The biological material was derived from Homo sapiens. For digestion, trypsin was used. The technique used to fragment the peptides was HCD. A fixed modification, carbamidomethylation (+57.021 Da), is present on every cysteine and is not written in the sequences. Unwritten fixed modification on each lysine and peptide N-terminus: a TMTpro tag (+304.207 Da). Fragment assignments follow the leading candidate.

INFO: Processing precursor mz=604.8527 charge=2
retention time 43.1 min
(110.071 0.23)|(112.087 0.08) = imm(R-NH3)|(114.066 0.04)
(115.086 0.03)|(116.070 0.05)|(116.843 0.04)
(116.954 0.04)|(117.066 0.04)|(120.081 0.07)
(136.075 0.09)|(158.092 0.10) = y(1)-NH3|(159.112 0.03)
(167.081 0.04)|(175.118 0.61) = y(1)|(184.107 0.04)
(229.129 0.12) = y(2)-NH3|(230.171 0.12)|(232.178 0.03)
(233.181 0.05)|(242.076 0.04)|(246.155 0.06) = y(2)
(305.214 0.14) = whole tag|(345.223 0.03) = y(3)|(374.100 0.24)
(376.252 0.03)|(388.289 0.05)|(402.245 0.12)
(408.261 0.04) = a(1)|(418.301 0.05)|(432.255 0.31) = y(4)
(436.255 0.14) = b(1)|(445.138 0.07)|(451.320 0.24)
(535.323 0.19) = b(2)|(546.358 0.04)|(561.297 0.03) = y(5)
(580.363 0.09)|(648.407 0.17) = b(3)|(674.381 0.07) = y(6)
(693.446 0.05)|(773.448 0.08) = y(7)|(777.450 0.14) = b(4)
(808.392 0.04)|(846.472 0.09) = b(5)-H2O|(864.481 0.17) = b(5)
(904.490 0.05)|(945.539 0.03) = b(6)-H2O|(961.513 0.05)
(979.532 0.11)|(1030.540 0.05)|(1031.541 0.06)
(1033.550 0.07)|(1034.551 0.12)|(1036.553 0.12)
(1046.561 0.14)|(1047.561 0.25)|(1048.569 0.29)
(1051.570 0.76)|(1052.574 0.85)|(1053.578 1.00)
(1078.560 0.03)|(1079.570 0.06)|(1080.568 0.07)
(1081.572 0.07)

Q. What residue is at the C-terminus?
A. The residue is arginine (R).

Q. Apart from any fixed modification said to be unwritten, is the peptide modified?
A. Nope.

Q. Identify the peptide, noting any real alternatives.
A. MVLESVAR (99%)

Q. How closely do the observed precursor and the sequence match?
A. Taking 604.8532 as the calculated m/z, the error equals -0.9 ppm.

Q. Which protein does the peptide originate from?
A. CDGSH iron-sulfur domain-containing protein 2 (CISD2, Q8N5K1), residues 1 to 8.

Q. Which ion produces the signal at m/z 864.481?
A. The signal at m/z 864.481 is annotated b(5): the first 5 residues (MVLES), charge 1+.